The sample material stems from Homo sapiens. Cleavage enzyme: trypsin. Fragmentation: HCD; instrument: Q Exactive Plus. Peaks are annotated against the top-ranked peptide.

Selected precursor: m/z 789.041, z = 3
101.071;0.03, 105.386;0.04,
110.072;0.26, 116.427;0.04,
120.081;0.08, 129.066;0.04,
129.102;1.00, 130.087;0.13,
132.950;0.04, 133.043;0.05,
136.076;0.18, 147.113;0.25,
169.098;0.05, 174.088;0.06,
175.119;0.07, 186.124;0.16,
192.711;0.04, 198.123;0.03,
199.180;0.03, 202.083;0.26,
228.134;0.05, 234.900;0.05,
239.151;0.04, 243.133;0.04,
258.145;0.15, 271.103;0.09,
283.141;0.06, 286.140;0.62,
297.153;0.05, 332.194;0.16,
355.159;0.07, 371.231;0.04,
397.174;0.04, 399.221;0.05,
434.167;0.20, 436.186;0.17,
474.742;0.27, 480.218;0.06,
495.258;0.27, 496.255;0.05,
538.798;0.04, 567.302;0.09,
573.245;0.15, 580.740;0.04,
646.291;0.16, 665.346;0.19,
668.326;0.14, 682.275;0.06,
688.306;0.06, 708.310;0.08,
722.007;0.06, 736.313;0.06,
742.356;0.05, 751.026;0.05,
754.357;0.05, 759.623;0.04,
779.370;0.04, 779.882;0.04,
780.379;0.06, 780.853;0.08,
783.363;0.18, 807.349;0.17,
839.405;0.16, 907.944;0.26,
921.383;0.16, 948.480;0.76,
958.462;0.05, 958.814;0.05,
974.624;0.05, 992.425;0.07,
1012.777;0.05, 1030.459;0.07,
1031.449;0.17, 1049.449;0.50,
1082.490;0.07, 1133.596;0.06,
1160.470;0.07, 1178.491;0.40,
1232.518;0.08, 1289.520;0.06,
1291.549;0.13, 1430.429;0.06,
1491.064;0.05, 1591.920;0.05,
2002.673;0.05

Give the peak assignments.
147.11 is y(1) +K, 332.19 is y(3) +GQ, 495.26 is y(4) +Y, 780.38 is y(7) +DAV, 948.48 is y(9) +PA, 474.74 is y(9)++, 538.80 is y(10)++ +K, 1133.60 is y(11) +G, 567.30 is y(11)++, 668.33 is y(13)++ +SN[+0.9840], 839.41 is y(17)++, 907.94 is y(18)++ +H, 751.03 is y(22)+++, 202.08 is b(2) +NS, 688.31 is b(6), 1030.46 is b(10), 1232.52 is b(12) +SN[+0.9840], 1289.52 is b(13) +G, 129.10 is y(1)-H2O, 130.09 is y(1)-NH3, 258.15 is y(2)-NH3, 271.10 is b(3)-H2O, 434.17 is b(4)-H2O, 174.09 is a(2), 783.36 is prec-NH3+++, 169.10 is int. PA, 186.12 is int. GK, 228.13 is int. GGL, 286.14 is int. GLD, 355.16 is int. PADA, 101.07 is immonium Q, 110.07 is immonium H, 136.08 is immonium Y

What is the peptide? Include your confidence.
NSSYVHGGLDSN[+0.9840]GKPADAVYGQK, probability 0.95